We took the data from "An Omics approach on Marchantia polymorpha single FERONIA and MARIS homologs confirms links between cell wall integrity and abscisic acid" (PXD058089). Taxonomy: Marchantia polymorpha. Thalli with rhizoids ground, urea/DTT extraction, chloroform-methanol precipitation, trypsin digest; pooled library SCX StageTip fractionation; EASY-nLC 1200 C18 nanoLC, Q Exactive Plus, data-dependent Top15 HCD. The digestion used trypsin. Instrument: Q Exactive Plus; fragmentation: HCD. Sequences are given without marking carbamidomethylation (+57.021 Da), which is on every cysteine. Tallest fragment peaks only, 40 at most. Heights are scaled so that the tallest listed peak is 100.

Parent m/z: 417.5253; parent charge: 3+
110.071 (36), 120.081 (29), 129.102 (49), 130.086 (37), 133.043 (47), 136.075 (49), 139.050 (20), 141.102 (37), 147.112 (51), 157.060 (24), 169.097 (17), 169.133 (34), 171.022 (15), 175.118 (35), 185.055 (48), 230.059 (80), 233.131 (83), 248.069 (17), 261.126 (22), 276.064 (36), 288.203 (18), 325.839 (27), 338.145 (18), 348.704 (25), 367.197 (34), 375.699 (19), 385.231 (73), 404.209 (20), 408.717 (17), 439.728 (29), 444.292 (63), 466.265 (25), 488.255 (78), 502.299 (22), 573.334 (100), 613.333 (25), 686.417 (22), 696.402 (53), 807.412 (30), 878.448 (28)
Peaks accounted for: y1 +K 147.112, y3 +GY 367.197, y4 +V 466.265, y5 +F 613.333, y6++ +H 375.699, y7 +G 807.412, y7++ 404.209, y8 +A 878.448, y8++ 439.728, y9++ +P 488.255, y9+++ 325.839, b2 +CD 276.064, y1-H2O 129.102, y1-NH3 130.086, a1 133.043, a2 248.069, imm H 110.071, imm F 120.081, imm Y 136.075
Possible identities: {"CDPAGHFVGYK": "very strong"}
Modified residues: only the fixed ones | Elemental formula: C56H79N15O16S | Explained intensity: 44% | Backbone bonds with an ion: 8 of 10 | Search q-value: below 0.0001 | Taxon: Marchantia polymorpha | Observed mass: 1249.554 Da | Residues the ladder does not order: C1-D2, G9-Y10